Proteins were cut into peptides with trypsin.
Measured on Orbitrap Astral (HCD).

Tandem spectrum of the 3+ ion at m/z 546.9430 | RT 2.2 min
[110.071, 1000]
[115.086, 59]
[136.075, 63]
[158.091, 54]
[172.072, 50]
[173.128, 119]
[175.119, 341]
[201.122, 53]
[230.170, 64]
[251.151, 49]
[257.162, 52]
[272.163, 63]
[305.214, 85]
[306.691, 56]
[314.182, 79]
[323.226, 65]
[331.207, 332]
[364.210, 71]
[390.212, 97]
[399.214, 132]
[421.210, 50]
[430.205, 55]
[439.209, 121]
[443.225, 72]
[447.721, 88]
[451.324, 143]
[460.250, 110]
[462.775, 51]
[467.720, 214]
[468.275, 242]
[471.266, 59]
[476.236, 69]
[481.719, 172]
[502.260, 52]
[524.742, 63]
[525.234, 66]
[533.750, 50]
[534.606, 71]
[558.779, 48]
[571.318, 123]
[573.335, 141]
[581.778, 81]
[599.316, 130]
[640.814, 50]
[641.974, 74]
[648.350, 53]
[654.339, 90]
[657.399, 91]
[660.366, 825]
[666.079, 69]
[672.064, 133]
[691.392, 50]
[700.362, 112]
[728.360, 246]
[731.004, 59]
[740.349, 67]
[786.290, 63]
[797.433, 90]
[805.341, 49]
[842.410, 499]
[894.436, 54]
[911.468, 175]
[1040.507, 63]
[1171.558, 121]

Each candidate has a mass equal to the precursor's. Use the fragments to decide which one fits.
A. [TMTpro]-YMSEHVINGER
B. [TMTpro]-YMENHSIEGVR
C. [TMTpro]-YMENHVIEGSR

B fits best.

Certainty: 0.99
Peaks accounted for: immonium H at 110.071, immonium Y at 136.075, y1-17 at 158.091, int. SI-28 at 173.128, y1 at 175.119, int. SI at 201.122, y2-17 at 257.162, whole tag at 305.214, y3-17 at 314.182, y3 at 331.207, y7-18^2+ at 390.212, y7^2+ at 399.214, y4-17 at 443.225, y8-17^2+ at 447.721, y4 at 460.250, b1 at 468.275, b5-17^2+ at 481.719, b6-18^2+ at 524.742, b6-17^2+ at 525.234, b6^2+ at 533.750, a2 at 571.318, y5 at 573.335, b7-17^2+ at 581.778, b2 at 599.316, y6 at 660.366, a3 at 700.362, b3 at 728.360, y7 at 797.433, b4 at 842.410, y8-17 at 894.436, y8 at 911.468, y9 at 1040.507, y10 at 1171.558